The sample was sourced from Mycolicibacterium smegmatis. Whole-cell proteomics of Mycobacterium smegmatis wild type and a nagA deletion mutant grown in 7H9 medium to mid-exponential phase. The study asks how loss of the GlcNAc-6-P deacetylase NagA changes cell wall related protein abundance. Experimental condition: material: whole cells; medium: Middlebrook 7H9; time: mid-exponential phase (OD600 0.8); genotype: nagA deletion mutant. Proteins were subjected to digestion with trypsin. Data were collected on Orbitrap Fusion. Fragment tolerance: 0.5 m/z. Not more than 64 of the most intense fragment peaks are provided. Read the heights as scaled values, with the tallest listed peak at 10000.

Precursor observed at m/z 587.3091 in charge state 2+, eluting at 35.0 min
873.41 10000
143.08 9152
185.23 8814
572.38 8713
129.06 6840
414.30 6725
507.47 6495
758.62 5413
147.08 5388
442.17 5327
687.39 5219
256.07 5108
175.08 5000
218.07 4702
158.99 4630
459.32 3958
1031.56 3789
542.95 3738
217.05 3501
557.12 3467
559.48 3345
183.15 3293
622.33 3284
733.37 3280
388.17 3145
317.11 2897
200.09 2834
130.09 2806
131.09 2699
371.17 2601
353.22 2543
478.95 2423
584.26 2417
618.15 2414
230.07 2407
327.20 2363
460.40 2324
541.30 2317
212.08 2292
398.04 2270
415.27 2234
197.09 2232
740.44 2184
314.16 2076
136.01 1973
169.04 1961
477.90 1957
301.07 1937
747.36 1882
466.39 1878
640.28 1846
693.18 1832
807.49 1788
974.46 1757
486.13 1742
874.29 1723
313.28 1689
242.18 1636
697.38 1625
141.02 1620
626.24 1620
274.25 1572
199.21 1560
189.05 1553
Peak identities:
y9	873.41
b2	143.08
y6	572.38
y1-H2O	129.06
y8	758.62
y1	147.08
y7	687.39
y2	218.07
y5	459.32
y11	1031.56
y4	388.17
y3	317.11
b3	200.09
b7-H2O	584.26
y8-H2O	740.44
b4	301.07
y10	974.46
y9+i	874.29
b8-H2O	697.38
Best hit: AAGTDADLAAVAK
Conf.: very strong
Also possible: none
Precursor error: -0.1 ppm
Cleavages seen: 11 of 12
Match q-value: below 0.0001
Source protein: Methylmalonyl-CoA mutase small subunit (mutA, A0QX35)
Residues: 201-213